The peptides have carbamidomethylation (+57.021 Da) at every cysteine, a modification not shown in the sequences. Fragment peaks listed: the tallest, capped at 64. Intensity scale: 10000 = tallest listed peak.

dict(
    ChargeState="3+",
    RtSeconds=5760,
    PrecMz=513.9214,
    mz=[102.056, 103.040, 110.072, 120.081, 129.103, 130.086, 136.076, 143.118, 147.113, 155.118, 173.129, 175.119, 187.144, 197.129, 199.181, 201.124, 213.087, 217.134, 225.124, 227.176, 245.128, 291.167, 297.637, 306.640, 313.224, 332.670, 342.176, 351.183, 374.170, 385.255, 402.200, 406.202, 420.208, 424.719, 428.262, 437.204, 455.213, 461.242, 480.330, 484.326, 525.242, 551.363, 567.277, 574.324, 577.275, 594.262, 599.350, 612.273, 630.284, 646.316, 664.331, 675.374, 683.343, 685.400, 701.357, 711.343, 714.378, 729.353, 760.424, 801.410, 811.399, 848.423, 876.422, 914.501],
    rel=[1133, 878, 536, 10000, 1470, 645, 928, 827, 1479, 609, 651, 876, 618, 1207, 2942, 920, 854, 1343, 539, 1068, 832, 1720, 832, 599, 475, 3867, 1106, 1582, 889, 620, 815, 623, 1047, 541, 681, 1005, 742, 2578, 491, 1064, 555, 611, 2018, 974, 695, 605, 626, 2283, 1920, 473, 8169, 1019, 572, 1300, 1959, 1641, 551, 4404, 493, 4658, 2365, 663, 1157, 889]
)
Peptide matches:
#1 EERQSVFPFESGK - almost certain, 99%
Modifications: none; Formula: C68H102N18O23; Precursor mass error: +3.8 ppm; Intensity explained: 59%; Bonds covered: 7 of 12; Species: Homo sapiens; Neutral mass: 1538.742 Da; Stretches of unproven order: E1-S5, S11-G12
Labelled peaks:
| m/z | ion |
|---|---|
| 147.113 | y1 |
| 291.167 | y3 |
| 420.208 | y4 |
| 567.277 | y5 |
| 664.331 | y6 |
| 332.670 | y6++ |
| 811.399 | y7 |
| 406.202 | y7++ |
| 630.284 | b5 |
| 729.353 | b6 |
| 876.422 | b7 |
| 129.103 | y1-H2O |
| 130.086 | y1-NH3 |
| 402.200 | y4-H2O |
| 646.316 | y6-H2O |
| 525.242 | b4-H2O |
| 612.273 | b5-H2O |
| 306.640 | b5-H2O++ |
| 711.343 | b6-H2O |
| 102.056 | a1 |
| 701.357 | a6 |
| 848.423 | a7 |
| 217.134 | int FP-CO |
| 245.128 | int FP |
| 374.170 | int PFE |
| 120.081 | immonium F |

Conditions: Origin (species): Homo sapiens. Sample details: material: colorectal tissue, microdissected cells (FFPE); clinical group: adenoma. Protein digestion was performed with trypsin. Fragmentation used: HCD.